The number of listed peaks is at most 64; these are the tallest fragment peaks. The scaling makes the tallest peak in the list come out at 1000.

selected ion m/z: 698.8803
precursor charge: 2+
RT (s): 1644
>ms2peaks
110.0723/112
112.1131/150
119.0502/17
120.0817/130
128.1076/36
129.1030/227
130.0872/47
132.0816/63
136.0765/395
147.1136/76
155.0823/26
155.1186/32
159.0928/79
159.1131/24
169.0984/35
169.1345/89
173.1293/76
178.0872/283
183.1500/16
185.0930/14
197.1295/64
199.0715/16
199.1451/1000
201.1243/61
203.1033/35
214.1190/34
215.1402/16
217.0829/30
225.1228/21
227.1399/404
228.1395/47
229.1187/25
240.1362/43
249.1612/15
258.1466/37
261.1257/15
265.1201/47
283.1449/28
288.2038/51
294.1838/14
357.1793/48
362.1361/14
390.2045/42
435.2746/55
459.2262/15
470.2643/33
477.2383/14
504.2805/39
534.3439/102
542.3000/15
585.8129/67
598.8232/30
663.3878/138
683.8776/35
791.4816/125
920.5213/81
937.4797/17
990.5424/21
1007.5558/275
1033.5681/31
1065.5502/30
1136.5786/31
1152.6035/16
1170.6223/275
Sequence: (+26)-SLYSEKEVFIR
Posterior probability: 0.70
Competing matches: none found
Observed mass: 1395.746 Da
Assignments: 199.15 -> a2, 227.14 -> b2, 136.08 -> immonium Y, 1170.62 -> y9, 1007.56 -> y8, 663.39 -> y5, 120.08 -> immonium F, 791.48 -> y6, 534.34 -> y4, 920.52 -> y7, 585.81 -> y9^2, 201.12 -> int EV-28, 435.27 -> y3, 288.20 -> y2, 240.14 -> int EK-18, 390.20 -> b3, 504.28 -> y8^2, 258.15 -> int EK, 217.08 -> int SE, 229.12 -> int EV, 990.54 -> y8-17, 1152.60 -> y9-18, 199.07 -> int SE-18, 459.23 -> b4-18, 477.24 -> b4

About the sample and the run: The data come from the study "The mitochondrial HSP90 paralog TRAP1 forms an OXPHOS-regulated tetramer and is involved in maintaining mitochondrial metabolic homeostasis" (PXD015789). The sample under study is from Homo sapiens. The study maps the interactome of the mitochondrial HSP90 paralog TRAP1 in HEK293T cells to see how its ATPase activity affects binding to mitochondrial proteins. Wild-type TRAP1 and ATPase mutants (low-activity E115A/R402A, hyperactive ΔStrap), plus GST-tagged TRAP1 and GST alone, were used as baits on mitochondrial lysates. Triplicate pull-downs were compared with duplicate controls. Digestion of the proteins employed trypsin. Spectra from Q Exactive, fragmentation method HCD.